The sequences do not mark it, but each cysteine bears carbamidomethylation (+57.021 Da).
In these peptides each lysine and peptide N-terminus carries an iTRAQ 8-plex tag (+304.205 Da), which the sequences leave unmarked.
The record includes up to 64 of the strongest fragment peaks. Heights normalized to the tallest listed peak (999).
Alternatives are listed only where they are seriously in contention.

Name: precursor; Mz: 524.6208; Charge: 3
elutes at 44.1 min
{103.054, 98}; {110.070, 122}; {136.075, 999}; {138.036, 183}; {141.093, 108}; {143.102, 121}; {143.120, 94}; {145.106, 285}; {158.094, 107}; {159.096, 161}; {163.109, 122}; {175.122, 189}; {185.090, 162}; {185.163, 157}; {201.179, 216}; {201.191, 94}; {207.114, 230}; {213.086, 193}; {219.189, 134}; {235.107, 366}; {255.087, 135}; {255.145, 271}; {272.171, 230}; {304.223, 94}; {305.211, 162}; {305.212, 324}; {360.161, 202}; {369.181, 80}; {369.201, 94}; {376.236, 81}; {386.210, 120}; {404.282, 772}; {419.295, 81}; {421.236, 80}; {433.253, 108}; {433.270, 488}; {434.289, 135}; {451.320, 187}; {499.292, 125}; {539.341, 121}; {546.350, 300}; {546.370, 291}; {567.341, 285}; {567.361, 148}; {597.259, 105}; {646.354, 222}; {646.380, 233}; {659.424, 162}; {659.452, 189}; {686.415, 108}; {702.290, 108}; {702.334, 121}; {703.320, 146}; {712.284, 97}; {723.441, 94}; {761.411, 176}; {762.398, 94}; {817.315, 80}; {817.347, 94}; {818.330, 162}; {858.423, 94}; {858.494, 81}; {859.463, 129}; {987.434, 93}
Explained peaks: 175.122 is y1, 272.171 is y2, 386.210 is y3, 499.292 is y4, 646.380 is y5, 404.282 is b1, 567.341 is b2, 158.094 is y1-NH3, 255.145 is y2-NH3, 369.181 is y3-NH3, 539.341 is a2, 686.415 is a3, 136.075 is immonium Y, 305.212 is tag ion
Interpretation: VYFPDFLNPR (very strong)
Theoretical neutral mass: 1570.8451 Da | Explained intensity: 34% | Bond coverage: 7 of 9 | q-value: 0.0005

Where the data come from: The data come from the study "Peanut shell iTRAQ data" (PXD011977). Material from Arachis hypogaea was analysed. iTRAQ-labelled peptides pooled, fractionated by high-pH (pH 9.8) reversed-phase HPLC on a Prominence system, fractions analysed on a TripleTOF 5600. Sample conditions: run type: fraction series; material: shell; extract: high-pH reversed-phase peptide fraction; itraq channels: mixed treatment conditions. Peptides were produced with trypsin as the protease. Data were collected on TripleTOF 5600.